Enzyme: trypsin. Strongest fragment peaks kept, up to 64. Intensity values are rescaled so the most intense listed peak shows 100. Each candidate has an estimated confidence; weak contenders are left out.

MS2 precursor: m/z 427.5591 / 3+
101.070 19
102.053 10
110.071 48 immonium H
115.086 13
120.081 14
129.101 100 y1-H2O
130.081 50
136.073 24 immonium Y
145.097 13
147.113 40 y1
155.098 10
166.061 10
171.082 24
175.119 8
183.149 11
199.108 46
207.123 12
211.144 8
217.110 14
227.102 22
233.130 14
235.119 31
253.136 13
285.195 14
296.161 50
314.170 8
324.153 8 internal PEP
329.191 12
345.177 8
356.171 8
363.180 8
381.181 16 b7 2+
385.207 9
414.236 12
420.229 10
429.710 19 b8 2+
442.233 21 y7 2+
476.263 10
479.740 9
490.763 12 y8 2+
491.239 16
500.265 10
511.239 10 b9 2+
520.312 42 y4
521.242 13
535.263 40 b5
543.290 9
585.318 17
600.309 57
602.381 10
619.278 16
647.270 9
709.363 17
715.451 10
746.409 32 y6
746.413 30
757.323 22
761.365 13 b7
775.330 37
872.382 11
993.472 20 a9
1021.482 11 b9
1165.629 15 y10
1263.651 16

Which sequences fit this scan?
N[+0.9840]GKPHPEPYLK
Estimated confidence: 98%